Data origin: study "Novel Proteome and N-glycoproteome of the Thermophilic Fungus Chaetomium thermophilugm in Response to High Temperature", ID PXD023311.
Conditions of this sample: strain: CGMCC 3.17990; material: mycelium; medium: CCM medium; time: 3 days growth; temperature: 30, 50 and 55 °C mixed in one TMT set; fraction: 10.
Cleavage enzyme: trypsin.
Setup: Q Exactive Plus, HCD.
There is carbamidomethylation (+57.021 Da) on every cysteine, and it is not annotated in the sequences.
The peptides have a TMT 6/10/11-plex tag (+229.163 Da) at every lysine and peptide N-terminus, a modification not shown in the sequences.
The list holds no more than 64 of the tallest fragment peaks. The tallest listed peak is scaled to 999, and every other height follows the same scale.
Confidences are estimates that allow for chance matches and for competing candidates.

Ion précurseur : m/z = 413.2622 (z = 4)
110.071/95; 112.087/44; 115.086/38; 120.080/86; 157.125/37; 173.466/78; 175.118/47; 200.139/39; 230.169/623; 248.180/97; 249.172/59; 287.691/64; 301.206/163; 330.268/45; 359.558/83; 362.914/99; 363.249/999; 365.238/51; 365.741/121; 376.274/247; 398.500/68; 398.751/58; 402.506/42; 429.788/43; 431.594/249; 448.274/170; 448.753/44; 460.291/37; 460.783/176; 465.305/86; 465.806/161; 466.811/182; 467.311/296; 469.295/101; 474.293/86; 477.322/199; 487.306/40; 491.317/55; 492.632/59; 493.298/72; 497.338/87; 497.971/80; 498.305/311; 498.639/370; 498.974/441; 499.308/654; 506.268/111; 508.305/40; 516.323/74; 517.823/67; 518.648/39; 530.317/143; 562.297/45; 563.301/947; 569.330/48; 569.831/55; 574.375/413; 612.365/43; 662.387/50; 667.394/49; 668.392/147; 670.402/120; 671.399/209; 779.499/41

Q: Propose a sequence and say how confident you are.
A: AFDKRPTK
Confidence: secure, 99%

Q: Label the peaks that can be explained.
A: 112.087 [imm R-NH3], 120.080 [imm F], 230.169 [tag ion], 287.691 [y3++], 301.206 [b1+], 359.558 [b5+++], 363.249 [y5+++], 365.741 [y4++], 376.274 [y1+], 448.274 [b2+], 460.291 [y2-NH3+], 460.783 [b4++], 477.322 [y2+], 530.317 [b5-NH3++], 563.301 [b3+], 574.375 [y3+]

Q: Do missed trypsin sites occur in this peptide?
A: 1 (after K4).

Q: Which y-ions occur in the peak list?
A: y1, y2, y3, y4 and y5.